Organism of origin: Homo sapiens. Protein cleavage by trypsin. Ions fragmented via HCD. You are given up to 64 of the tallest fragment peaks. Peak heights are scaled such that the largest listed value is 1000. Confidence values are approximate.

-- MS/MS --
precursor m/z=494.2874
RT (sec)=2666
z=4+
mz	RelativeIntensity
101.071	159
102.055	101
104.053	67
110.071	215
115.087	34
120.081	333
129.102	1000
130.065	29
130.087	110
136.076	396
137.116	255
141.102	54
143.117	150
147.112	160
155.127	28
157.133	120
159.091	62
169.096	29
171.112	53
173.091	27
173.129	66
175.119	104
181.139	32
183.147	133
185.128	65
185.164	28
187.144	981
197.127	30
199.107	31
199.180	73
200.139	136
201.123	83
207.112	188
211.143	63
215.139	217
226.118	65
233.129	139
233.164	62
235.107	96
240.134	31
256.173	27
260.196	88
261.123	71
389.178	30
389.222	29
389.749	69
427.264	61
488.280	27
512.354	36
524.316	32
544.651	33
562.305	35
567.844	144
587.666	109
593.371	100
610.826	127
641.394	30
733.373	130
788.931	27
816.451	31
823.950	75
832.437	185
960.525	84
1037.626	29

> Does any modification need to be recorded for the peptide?
None to report.

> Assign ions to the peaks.
- y_1, 147.112
- y_2, 260.196
- y_6, 733.373
- y_7, 832.437
- y_8, 960.525
- y_9(2+), 562.305
- y_10(2+), 610.826
- y_14(2+), 823.950
- b_2, 215.139
- b_6, 641.394
- y_1-H2O, 129.102
- y_1-NH3, 130.087
- b_2-H2O, 197.127
- a_2, 187.144
- int LAKN, 427.264
- Q immonium, 101.071
- E immonium, 102.055
- Y immonium, 136.076

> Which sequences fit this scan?
TLLAKNLPYKVTQDELK - 0.99

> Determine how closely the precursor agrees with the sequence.
The theoretical m/z is 494.2872, which gives an error of +0.4 ppm.

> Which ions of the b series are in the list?
b2 and b6.

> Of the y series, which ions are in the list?
y1, y2, y6, y7, y8, y9, y10 and y14.